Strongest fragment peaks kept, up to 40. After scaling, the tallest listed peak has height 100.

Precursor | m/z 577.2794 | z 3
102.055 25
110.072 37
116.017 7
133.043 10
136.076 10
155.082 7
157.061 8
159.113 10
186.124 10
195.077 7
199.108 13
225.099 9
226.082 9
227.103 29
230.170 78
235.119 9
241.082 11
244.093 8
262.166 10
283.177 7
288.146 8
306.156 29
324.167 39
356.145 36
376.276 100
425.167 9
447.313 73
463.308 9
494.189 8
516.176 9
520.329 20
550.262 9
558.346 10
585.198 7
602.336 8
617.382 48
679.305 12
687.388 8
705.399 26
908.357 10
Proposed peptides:
- VSHPEEC(cam)SVEEAK(tmt) (confidence 0.99)
Modified residues: carbamidomethylation on C7 and a TMT 6/10/11-plex tag on K13; Calculated monoisotopic mass: 1728.8192 Da; Error: -1.6 ppm; Intensity explained: 73%; Cleavages seen: 6 of 12; Residues whose order the peaks leave open: V1-H3, P4-E5, C7-V9
Ions assigned: {"imm(E)": 102.055, "imm(H)": 110.072, "imm(C(cam))": 133.043, "a2": 159.113, "internal PE-CO": 199.108, "internal SH": 225.099, "internal PE": 227.103, "intact tag": 230.170, "internal HP": 235.119, "b3-H2O": 306.156, "b3": 324.167, "internal PEE": 356.145, "y1": 376.276, "y2": 447.313, "internal PEEC(cam)": 516.176, "b5": 550.262, "y3-H2O": 558.346, "b6": 679.305, "y4-H2O": 687.388, "y4": 705.399, "b8-H2O": 908.357}

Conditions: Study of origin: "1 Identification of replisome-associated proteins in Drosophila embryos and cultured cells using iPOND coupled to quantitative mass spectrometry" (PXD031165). Sample from Drosophila melanogaster. The protease here was trypsin. Fragment ions were generated by HCD.